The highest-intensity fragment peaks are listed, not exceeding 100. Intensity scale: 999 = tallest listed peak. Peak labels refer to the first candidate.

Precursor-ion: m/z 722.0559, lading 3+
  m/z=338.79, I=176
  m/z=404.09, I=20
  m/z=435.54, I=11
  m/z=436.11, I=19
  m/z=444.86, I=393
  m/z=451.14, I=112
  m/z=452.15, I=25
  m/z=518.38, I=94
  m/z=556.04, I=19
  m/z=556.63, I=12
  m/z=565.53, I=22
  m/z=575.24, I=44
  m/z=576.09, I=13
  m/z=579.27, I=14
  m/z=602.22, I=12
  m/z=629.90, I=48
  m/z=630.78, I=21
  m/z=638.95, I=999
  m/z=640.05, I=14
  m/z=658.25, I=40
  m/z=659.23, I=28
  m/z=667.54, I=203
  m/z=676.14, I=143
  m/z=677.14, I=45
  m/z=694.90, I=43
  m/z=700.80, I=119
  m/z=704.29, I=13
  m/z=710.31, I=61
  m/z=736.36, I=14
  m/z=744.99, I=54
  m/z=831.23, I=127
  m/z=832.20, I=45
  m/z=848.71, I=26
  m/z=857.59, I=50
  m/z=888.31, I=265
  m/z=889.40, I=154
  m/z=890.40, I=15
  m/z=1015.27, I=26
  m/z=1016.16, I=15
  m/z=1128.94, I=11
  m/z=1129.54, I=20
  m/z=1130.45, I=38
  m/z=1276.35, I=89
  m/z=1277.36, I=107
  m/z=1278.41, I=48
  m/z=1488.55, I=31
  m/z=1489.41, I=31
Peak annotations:
| m/z | ion |
|---|---|
| 451.14 | y1 |
| 676.14 | y3 |
| 338.79 | y3^2 |
| 888.31 | y5 |
| 444.86 | y5^2 |
| 518.38 | y6^2 |
| 575.24 | y7^2 |
| 667.54 | y9^2 |
| 404.09 | b1 |
| 602.22 | b3 |
| 1015.27 | b7 |
| 1129.54 | b8 |
| 1276.35 | b9 |
| 638.95 | b9^2 |
| 1488.55 | b11 |
| 831.23 | b5 or y12^2 |
| 452.15 | y1 13C |
| 677.14 | y3 13C |
| 889.40 | y5 13C |
| 1016.16 | b7 13C |
| 1489.41 | b11 13C |
Putative IDs:
  [+304.2071]-VVVDNPSNM[+15.9949]PDPQK[+304.2071]: 99%
Modified residues: a TMTpro tag on the N-terminus, oxidation on M9 and a TMTpro tag on K14
Matched intensity: 77%
Backbone bonds with an ion: 8 of 13
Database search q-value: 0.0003
Precursor neutral mass: 2163.146 Da
Order not fixed by the main ion series: D4-N5, P6-S7, P10-D11, P12-Q13

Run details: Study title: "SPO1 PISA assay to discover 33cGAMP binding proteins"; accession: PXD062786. The sample comes from Bacillus phage SPO1. Recorded for this sample: material: phage-infected cell lysate; extract: soluble protein after heat treatment (PISA); multiplexed conditions: buffer control, 3′3′-cGAMP 200 µM, 3′3′-cGG 200 µM; heat gradient 48–58 °C. Proteins were subjected to digestion with trypsin. Data were collected with CID fragmentation on Orbitrap Eclipse. Fragments were measured at unit resolution, so match them within 0.5 m/z.